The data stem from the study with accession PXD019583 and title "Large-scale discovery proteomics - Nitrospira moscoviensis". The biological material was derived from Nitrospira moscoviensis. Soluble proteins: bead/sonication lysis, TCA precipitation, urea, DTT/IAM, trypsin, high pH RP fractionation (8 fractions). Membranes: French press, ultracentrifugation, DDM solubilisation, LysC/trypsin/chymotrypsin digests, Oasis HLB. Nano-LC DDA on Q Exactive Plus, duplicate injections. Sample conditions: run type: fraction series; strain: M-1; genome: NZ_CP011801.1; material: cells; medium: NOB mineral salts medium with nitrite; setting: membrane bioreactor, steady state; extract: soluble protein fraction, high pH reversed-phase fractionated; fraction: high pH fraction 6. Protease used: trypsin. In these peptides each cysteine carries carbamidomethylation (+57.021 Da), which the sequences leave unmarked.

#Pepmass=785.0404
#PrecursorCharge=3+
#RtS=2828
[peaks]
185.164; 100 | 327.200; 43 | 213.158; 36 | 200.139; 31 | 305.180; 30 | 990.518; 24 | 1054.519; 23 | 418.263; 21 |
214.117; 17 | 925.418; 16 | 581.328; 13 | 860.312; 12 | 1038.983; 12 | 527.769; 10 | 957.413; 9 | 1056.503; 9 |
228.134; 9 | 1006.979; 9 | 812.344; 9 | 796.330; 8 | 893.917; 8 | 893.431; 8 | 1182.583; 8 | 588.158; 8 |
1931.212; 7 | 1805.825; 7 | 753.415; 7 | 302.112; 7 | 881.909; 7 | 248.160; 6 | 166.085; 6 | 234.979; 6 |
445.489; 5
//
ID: IVNISSDGTHM(ox)GAPGM(ox)TAYLGTK
Confidence in the match: 0.90
Formula: C99H161N27O35S2
Monoisotopic mass: 2352.1090 Da
Precursor mass error: -4.1 ppm
Bonds covered: 10 of 22
Protein match: Putative oxidoreductase (NITMOv2_0018, A0A0K2G7A5)
Protein positions: 136-158
Species: Nitrospira moscoviensis
Residues the ladder does not order: I1-V2, S5-M11, G12-A13, P14-M16, T17-A18, T22-K23
Fragment matches:
- y2, 248.160
- y3, 305.180
- y4, 418.263
- y5, 581.328
- y7, 753.415
- y10, 1054.519
- y10^2+, 527.769
- y12, 1182.583
- y19^2+, 957.413
- b2, 213.158
- b3, 327.200
- y10-64, 990.518
- y19-64^2+, 925.418
- a2, 185.164
- int(NI-28), 200.139
- int(VN), 214.117
- int(NI), 228.134